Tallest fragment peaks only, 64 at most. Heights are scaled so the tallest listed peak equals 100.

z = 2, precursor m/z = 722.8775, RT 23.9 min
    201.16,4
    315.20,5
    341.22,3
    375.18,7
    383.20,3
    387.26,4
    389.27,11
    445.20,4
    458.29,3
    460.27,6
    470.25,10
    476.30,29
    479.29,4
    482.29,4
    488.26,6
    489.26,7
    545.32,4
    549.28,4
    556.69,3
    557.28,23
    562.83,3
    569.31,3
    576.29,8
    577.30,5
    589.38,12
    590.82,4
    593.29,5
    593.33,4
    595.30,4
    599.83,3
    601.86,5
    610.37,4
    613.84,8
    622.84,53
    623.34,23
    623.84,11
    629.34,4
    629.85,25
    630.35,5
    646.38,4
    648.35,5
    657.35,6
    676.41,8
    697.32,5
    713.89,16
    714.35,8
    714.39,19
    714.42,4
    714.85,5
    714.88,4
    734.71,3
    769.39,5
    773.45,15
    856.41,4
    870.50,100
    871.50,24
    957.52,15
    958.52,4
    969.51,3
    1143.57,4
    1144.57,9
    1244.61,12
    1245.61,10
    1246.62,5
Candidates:
* TVTGESPPSLSKEL, probability 99%
Modified residues: none | Elemental formula: C62H105N15O24 | Error: -3.6 ppm | Share of listed intensity explained: 62% | Cleavages seen: 9 of 13 | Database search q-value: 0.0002 | Source protein: CREB-regulated transcription coactivator 1 (CRTC1, Q6UUV9) | Position in protein: 564-577
Peak annotations:
    201.16,4 <b2+>
    315.20,5 <unknown>
    341.22,3 <b4-H2O+>
    375.18,7 <unknown>
    383.20,3 <unknown>
    387.26,4 <y7++>
    389.27,11 <y3+>
    445.20,4 <unknown>
    458.29,3 <y4-H2O+>
    460.27,6 <a5+>
    470.25,10 <b5-H2O+>
    476.30,29 <y4+>
    479.29,4 <y9++>
    482.29,4 <unknown>
    488.26,6 <b5+>
    489.26,7 <unknown>
    545.32,4 <unknown>
    549.28,4 <unknown>
    556.69,3 <unknown>
    557.28,23 <b6-H2O+>
    562.83,3 <unknown>
    569.31,3 <unknown>
    576.29,8 <unknown>
    577.30,5 <unknown>
    589.38,12 <y5+>
    590.82,4 <unknown>
    593.29,5 <unknown>
    593.33,4 <unknown>
    595.30,4 <unknown>
    599.83,3 <unknown>
    601.86,5 <unknown>
    610.37,4 <unknown>
    613.84,8 <unknown>
    622.84,53 <y12++>
    623.34,23 <unknown>
    623.84,11 <unknown>
    629.34,4 <unknown>
    629.85,25 <unknown>
    630.35,5 <unknown>
    646.38,4 <unknown>
    648.35,5 <unknown>
    657.35,6 <unknown>
    676.41,8 <y6+>
    697.32,5 <unknown>
    713.89,16 <precursor-H2O++>
    714.35,8 <unknown>
    714.39,19 <unknown>
    714.42,4 <unknown>
    714.85,5 <unknown>
    714.88,4 <unknown>
    734.71,3 <unknown>
    769.39,5 <b8+>
    773.45,15 <y7+>
    856.41,4 <b9+>
    870.50,100 <y8+>
    871.50,24 <y8+ iso1>
    957.52,15 <y9+>
    958.52,4 <y9+ iso1>
    969.51,3 <b10+>
    1143.57,4 <y11+>
    1144.57,9 <unknown>
    1244.61,12 <y12+>
    1245.61,10 <y12+ iso1>
    1246.62,5 <unknown>

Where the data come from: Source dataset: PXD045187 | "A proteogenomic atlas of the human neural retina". Sample species: Homo sapiens. Retina homogenised, reduced/alkylated, in-solution digestion with trypsin, chymotrypsin or LysC+AspN; Evosep One C18 (30 samples/day), timsTOF Pro 2, positive mode dda-PASEF. Conditions of this sample: material: neural retina; clinical group: healthy (no visual impairment). The digesting enzyme was chymotrypsin. Instrument for these spectra: timsTOF Pro 2. Fragment m/z values are accurate only to about 0.5.